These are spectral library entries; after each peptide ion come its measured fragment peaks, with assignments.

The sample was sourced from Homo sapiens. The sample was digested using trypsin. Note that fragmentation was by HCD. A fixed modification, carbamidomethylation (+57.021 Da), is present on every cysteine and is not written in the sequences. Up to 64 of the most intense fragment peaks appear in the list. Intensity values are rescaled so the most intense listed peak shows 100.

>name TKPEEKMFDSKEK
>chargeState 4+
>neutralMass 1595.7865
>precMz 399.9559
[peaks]
- 102.06;11 <imm. E>
- 104.05;5 <imm. M>
- 110.07;6
- 119.05;5
- 120.08;14 <imm. F>
- 129.10;100 <y_1-H2O>
- 130.09;7 <y_1-NH3>
- 136.08;72
- 137.10;4
- 137.12;39
- 147.11;10 <y_1>
- 155.13;8
- 181.06;4
- 185.13;6
- 195.11;4
- 199.07;5
- 199.11;6
- 212.15;8
- 217.08;17
- 227.10;7
- 230.15;9 <b_2>
- 234.17;4
- 240.13;10
- 245.08;10
- 246.14;52 <y_4++>
- 249.16;12
- 258.15;11 <y_2-H2O>
- 276.16;5 <y_2>
- 299.14;9
- 327.71;6
- 336.71;32
- 371.19;4
- 392.55;5
- 404.25;5 <y_3>
- 428.22;6
- 439.25;6
- 450.55;8
- 454.23;7
- 454.90;9
- 456.56;34 <y_11+++>
- 484.24;6 <b_12+++>
- 491.28;7 <y_4>
- 497.77;5
- 499.24;10
- 518.23;4 <internal EEKM>
- 519.23;6
- 520.23;13
- 552.80;6
- 553.30;7
- 553.77;4 <b_9++>
- 575.36;6
- 597.26;11
- 606.31;7 <y_5>
- 617.32;12
- 620.28;4
- 626.33;13
- 626.82;9
- 627.30;5
- 633.31;6
- 635.80;7 <y_10++>
- 727.39;7
- 753.38;7 <y_6>
- 760.33;8
- 877.38;13
Match confidence: secure, 99%

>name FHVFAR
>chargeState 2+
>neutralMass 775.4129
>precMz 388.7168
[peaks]
- 110.07;35 <imm. H>
- 112.09;1 <imm. R-NH3>
- 114.07;2
- 115.09;1
- 116.07;3
- 120.08;22 <imm. F>
- 129.10;15
- 130.05;2
- 130.09;4
- 136.08;15
- 138.07;1
- 147.11;7
- 158.09;7 <y_1-NH3>
- 164.12;1
- 166.06;16
- 175.12;24 <y_1>
- 183.11;1
- 201.13;1
- 209.14;14 <internal HV-CO>
- 212.12;13
- 213.09;3
- 213.99;1
- 219.11;3 <internal FA>
- 219.15;3 <internal VF-CO>
- 224.12;1
- 226.08;3
- 229.13;9 <y_2-NH3>
- 237.14;10 <internal HV>
- 239.13;1
- 240.11;1
- 242.19;2
- 244.09;3
- 246.16;4 <y_2>
- 247.14;5 <internal VF>
- 256.00;7
- 257.14;21 <a_2>
- 260.20;3
- 268.11;23
- 273.03;2
- 274.01;5
- 274.19;2
- 284.01;52
- 285.14;58 <b_2>
- 293.12;3
- 301.99;2
- 312.16;2
- 313.03;25
- 315.18;53 <y_5++>
- 318.18;1 <internal VFA>
- 338.10;1
- 344.00;3
- 366.19;3 <b_3-H2O>
- 370.25;1
- 371.23;3
- 376.20;6 <y_3-NH3>
- 384.21;8 <b_3>
- 393.23;43 <y_3>
- 407.16;3
- 475.27;4 <y_4-NH3>
- 492.30;100 <y_4>
- 534.29;1
- 629.35;7 <y_5>
- 648.34;1
- 664.30;3
Match confidence: secure, 99%